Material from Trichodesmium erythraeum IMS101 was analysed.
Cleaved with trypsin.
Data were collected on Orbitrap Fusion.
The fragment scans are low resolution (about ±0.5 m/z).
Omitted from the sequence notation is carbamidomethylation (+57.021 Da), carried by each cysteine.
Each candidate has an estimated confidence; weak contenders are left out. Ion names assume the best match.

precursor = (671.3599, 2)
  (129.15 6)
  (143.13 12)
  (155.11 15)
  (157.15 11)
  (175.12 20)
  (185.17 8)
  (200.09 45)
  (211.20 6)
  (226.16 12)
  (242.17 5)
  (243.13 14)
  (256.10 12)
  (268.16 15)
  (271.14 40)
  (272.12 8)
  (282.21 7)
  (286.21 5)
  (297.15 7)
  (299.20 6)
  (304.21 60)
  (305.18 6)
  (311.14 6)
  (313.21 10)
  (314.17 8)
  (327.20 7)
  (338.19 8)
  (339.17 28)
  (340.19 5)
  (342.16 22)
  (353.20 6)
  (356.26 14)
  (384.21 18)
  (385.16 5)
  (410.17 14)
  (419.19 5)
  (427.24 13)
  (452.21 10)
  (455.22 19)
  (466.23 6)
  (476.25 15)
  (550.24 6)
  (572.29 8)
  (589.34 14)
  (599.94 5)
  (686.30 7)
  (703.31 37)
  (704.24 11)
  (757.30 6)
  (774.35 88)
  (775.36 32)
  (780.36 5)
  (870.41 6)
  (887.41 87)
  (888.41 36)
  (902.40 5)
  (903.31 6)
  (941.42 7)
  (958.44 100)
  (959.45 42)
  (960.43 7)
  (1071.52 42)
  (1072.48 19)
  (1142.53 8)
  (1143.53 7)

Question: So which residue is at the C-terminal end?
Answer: R (arginine).

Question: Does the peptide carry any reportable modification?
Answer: No modification to report.

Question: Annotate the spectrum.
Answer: 175.12 [y1], 304.21 [y2], 419.19 [y3], 476.25 [y4], 589.34 [y5], 703.31 [y6], 774.35 [y7], 887.41 [y8], 958.44 [y9], 1071.52 [y10], 1142.53 [y11], 129.15 [b2], 200.09 [b3], 271.14 [b4], 384.21 [b5], 455.22 [b6], 157.15 [y1-H2O], 286.21 [y2-H2O], 572.29 [y5-NH3], 686.30 [y6-NH3], 757.30 [y7-NH3], 870.41 [y8-NH3], 941.42 [y9-NH3], 550.24 [b7-H2O], 243.13 [a4], 356.26 [a5], 427.24 [a6], 385.16 [b5 iso1], 704.24 [y6 iso1], 775.36 [y7 iso1], 888.41 [y8 iso1], 959.45 [y9 iso1], 1072.48 [y10 iso1], 1143.53 [y11 iso1]

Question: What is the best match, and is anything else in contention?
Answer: GAAALALANLGDER
Match confidence: 0.99

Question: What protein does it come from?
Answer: PBS lyase HEAT-like repeat (Tery_0990, Q117F4), residues 359 to 372.

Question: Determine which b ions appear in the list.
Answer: b2, b3, b4, b5 and b6.

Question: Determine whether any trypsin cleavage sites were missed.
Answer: There are none.

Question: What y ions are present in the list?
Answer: y1, y2, y3, y4, y5, y6, y7, y8, y9, y10 and y11.